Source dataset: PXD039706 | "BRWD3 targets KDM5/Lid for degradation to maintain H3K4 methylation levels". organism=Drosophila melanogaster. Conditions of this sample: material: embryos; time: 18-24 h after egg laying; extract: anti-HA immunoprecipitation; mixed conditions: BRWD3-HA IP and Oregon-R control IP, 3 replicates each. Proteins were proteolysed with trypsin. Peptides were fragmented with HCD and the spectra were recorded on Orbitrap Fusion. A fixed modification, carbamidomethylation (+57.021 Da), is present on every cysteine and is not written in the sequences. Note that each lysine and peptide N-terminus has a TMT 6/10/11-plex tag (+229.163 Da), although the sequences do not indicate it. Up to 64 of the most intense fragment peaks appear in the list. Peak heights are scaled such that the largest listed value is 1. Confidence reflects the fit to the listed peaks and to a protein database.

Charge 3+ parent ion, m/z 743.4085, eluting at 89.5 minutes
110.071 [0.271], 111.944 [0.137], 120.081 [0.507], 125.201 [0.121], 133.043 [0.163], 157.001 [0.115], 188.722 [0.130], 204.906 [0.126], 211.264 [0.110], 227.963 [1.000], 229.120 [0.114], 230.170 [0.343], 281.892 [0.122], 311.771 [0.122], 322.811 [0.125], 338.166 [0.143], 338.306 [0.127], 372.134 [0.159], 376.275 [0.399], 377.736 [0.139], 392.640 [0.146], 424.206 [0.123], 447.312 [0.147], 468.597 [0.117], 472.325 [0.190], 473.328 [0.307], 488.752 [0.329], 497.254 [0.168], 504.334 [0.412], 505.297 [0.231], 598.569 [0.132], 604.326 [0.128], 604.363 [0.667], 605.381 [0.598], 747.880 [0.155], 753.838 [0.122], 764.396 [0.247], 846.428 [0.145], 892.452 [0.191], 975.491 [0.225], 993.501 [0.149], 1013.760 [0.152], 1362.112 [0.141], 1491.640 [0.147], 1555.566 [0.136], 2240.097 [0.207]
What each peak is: 376.275 is y1 +K, 447.312 is y2 +A, 504.334 is y3 +G, 605.381 is y4 +T, 505.297 is b2 +QF, 604.363 is b3 +V, 764.396 is b4 +C, 892.452 is b5 +Q, 993.501 is b6 +T, 975.491 is b6-H2O, 120.081 is Imm-F, 133.043 is Imm-C(cam), 230.170 is intact tag
Candidate sequences:
- QFVCQTFLEQITGAK (secure)
Modified residues: only the fixed ones
Chemical formula: C95[13C]8H164N22[15N]2O28S
Theoretical neutral mass: 2227.2077 Da
Bond coverage: 9 of 14
From protein: Acyl-coenzyme A oxidase (Acox57D-d, Q9W2G8)
Position in protein: 544-558
Observed mass: 2227.204 Da
Stretches of unproven order: Q1-F2, F7-I11